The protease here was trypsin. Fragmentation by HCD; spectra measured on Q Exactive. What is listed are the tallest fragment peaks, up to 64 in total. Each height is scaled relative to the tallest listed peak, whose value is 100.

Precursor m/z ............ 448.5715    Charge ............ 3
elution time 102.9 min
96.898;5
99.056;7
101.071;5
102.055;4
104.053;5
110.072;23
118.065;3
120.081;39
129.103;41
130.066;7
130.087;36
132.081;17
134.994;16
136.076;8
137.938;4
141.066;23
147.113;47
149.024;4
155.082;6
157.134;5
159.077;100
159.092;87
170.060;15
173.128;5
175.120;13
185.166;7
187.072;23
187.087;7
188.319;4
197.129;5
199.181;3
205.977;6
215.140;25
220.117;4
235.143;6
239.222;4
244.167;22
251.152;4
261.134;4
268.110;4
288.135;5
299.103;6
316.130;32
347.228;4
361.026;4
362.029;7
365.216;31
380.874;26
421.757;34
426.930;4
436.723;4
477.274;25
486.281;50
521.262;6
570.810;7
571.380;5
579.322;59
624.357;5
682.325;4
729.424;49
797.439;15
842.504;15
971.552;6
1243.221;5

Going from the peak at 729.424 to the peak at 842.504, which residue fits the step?
That is a gap of 113.080, so it matches leucine or isoleucine (L/I) (residue mass 113.084).

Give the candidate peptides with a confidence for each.
#1 DAWEIPRESIK: high, 99%

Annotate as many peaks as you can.
m/z 102.055: imm(E)
m/z 129.103: y1-H2O
m/z 130.087: y1-NH3
m/z 147.113: y1
m/z 159.077: a2
m/z 159.092: imm(W)
m/z 187.072: b2
m/z 288.135: internal WE-CO
m/z 316.130: internal WE
m/z 347.228: y3
m/z 365.216: y6++
m/z 421.757: y7++
m/z 477.274: y8-H2O++
m/z 486.281: y8++
m/z 570.810: y9-NH3++
m/z 579.322: y9++
m/z 729.424: y6
m/z 842.504: y7
m/z 971.552: y8

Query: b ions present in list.
b2.

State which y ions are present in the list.
y1, y3, y6, y7, y8 and y9.

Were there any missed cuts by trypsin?
Cleavage did not occur after R7; the total is 1.